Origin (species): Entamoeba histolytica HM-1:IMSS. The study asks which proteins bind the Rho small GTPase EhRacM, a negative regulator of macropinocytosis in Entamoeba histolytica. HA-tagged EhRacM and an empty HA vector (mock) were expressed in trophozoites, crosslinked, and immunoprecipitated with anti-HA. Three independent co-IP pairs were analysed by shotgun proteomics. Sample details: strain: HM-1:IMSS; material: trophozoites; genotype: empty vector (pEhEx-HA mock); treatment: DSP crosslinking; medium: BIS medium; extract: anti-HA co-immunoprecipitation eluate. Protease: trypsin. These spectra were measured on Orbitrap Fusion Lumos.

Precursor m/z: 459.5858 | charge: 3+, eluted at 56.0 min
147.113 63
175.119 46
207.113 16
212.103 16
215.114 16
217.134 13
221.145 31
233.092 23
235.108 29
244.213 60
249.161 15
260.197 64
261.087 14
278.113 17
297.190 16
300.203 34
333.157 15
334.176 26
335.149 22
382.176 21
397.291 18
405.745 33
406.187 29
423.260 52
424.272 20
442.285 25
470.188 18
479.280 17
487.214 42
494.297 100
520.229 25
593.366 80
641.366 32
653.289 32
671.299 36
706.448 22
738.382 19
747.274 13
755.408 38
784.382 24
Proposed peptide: NEKDPSLVAYLK (99%)
Modified residues: none
Molecular formula: C62H101N15O20
Monoisotopic mass: 1375.7347 Da
Explained intensity: 48%
Bonds covered: 7 of 11
Organism: Entamoeba histolytica
Precursor neutral mass: 1375.736 Da
Order not fixed by the main ion series: N1-D4, P5-S6
Ions assigned: 147.113 = y1, 235.108 = b4-18^2+, 260.197 = y2, 334.176 = int(VAY), 423.260 = y3, 470.188 = b4-17, 487.214 = b4, 494.297 = y4, 593.366 = y5, 653.289 = b6-18, 671.299 = b6, 706.448 = y6, 784.382 = b7